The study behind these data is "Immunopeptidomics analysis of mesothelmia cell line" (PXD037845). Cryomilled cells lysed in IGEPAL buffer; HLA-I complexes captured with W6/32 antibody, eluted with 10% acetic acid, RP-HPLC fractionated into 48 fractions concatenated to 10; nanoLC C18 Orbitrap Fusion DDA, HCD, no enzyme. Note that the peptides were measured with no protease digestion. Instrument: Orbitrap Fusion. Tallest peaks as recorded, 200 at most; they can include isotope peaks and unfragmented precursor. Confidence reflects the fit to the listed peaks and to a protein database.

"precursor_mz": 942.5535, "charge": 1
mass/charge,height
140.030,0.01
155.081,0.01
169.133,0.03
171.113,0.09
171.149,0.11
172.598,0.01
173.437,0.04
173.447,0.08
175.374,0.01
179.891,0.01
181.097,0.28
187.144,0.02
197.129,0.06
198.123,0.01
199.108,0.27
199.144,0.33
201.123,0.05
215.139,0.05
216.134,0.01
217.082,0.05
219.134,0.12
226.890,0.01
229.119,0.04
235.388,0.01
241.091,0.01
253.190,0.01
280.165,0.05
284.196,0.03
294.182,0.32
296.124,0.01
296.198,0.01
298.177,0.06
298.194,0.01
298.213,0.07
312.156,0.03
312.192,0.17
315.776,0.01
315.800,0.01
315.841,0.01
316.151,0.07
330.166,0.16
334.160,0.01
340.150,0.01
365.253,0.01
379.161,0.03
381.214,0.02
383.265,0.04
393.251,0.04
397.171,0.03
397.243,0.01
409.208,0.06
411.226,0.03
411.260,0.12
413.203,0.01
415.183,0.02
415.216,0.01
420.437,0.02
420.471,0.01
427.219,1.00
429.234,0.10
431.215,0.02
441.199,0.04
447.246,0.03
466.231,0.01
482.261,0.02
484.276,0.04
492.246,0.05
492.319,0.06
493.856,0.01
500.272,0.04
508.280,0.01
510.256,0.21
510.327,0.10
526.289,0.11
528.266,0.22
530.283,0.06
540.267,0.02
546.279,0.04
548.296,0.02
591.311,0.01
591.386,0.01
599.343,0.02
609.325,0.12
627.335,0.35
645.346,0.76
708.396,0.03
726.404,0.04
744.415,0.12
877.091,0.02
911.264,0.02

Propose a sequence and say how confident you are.
- VVVPTLDTV (0.99)

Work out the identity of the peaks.
171.149: a(2); 199.144: b(2); 201.123: y(2)-H2O; 219.134: y(2); 280.165: internal VPT-H2O; 294.182: internal PTL-H2O; 296.198: internal VVP; 298.177: internal VPT; 298.213: b(3); 312.156: internal TLD-H2O; 312.192: internal PTL; 316.151: y(3)-H2O; 330.166: internal TLD; 334.160: y(3); 397.243: internal VVPT; 411.260: internal VPTL; 427.219: internal PTLD; 429.234: y(4)-H2O; 431.215: internal TLDT; 447.246: y(4); 528.266: internal PTLDT; 530.283: y(5)-H2O; 548.296: y(5); 591.386: b(6)-H2O; 627.335: y(6)-H2O; 645.346: y(6); 726.404: y(7)-H2O; 744.415: y(7)

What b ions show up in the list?
b2 and b3.

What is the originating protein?
Cytoplasmic dynein 1 heavy chain 1 (DYNC1H1, Q14204), residues 2567 to 2575.